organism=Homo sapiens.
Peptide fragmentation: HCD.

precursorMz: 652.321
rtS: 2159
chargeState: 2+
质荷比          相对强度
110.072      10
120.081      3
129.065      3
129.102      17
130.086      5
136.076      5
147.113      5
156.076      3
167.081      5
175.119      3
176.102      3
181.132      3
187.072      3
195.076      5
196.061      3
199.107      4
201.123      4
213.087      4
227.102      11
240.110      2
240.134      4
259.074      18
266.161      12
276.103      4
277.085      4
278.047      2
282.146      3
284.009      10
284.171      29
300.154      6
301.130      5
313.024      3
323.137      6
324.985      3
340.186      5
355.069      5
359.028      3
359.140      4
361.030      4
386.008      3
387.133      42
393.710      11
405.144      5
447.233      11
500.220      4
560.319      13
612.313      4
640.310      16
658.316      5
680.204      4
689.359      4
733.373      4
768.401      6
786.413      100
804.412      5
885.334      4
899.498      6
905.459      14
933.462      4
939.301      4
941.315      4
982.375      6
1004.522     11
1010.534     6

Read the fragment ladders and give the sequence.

For precursor m/z 652.321 and charge 2+: neutral mass 1302.627 Da.

y-ion ladder, read starting at the C-terminus, from H2O plus a proton (19.018):
y1 147.113: +128.095 = K
y2 284.171: +137.058 = H
y3 447.233: +163.062 = Y
y4 560.319: +113.086 = L/I
y5 689.359: +129.040 = E
y6 786.413: +97.054 = P
y7 899.498: +113.085 = L/I
Difference between MH+ and the last y ion: 404.14 = a gap, left open

b ions in order from the N-terminus, measured from a proton (1.007):
b2 277.085: +276.078 = possibly E + M(+15.99)
b3 405.144: +128.059 = Q

These singly charged ions give only part of the sequence: (276.078 Da)QLPELYHK. Mass does not tell L from I, so L stands for either.

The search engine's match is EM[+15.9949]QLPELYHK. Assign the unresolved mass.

- EM[+15.9949]: calculated 276.078, observed 276.078
The whole peptide comes to 1302.628 Da, against 1302.627 measured.

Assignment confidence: 99%
Interpreted peaks:
786.413 y6
387.133 b3-H2O
284.171 y2
259.074 b2-H2O
129.102 y1-H2O
640.310 int. PELYH
560.319 y4
266.161 y2-H2O
227.102 int. PE
393.710 y6^2
447.233 y3
110.072 immonium H
768.401 y6-H2O
899.498 y7
1010.534 y8-NH3
405.144 b3
301.130 int. YH
136.076 immonium Y
147.113 y1
340.186 int. LPE
130.086 y1-NH3
276.103 int. M[+15.9949]Q
199.107 int. PE-CO
213.087 b2-CH4SO
500.220 b4-H2O
689.359 y5
277.085 b2